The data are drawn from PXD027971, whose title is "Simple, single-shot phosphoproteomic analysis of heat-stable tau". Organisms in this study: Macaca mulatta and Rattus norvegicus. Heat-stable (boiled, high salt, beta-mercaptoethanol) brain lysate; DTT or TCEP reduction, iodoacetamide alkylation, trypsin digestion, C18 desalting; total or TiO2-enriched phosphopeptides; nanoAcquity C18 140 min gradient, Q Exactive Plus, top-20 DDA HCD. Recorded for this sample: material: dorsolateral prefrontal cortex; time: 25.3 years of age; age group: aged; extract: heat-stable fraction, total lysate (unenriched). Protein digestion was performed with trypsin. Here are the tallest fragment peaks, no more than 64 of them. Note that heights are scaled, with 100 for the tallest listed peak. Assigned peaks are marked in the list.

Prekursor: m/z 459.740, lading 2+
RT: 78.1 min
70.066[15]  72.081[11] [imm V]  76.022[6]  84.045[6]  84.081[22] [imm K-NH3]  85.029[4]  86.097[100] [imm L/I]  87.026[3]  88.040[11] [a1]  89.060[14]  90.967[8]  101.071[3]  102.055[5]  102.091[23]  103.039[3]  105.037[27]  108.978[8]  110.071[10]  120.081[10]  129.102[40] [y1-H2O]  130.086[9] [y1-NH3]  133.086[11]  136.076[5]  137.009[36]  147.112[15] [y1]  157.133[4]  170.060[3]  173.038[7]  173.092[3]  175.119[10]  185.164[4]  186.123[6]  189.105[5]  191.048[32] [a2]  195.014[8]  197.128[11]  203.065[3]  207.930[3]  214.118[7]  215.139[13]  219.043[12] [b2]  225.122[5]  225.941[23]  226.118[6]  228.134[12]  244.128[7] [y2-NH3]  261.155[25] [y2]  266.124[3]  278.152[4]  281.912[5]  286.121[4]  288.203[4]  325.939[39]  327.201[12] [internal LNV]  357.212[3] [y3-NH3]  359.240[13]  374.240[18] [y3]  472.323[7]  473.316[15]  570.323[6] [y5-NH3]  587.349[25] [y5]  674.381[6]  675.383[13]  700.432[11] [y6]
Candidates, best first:
  DCLNVLNK (confidence 99%)
Modified residues: none | Chemical formula: C38H67N11O13S | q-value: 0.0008 | Measured neutral mass: 917.465 Da | Residues the ladder does not order: D1-C2, N4-V5